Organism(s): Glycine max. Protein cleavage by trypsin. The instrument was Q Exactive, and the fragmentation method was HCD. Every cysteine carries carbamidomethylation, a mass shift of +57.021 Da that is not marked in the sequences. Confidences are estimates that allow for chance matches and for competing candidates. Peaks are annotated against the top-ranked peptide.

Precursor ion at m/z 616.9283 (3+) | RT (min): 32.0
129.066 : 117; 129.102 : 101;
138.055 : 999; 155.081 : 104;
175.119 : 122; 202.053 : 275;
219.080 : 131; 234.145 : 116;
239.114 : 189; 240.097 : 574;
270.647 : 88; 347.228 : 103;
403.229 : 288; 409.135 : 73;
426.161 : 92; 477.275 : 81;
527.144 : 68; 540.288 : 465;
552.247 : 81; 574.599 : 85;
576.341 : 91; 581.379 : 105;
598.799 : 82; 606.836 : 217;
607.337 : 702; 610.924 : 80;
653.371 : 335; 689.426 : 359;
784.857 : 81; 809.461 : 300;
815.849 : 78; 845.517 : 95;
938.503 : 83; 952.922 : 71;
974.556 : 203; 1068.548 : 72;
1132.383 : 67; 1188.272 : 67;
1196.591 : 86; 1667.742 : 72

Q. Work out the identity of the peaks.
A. y(1) +R = 175.12, y(3) +VE = 403.23, y(4) +H = 540.29, y(4)^2 = 270.65, y(5) +L = 653.37, y(7) +GV = 809.46, y(8) +E = 938.50, y(10) +EE = 1196.59, y(10)^2 = 598.80, y(14)^2 = 815.85, b(2) +AM[+15.9949] = 219.08, b(2)-CH4SO = 155.08, precursor-H2O^3 = 610.92

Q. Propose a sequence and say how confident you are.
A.
1. AM[+15.9949]DGDM[+15.9949]EEEGVLHVER | 0.99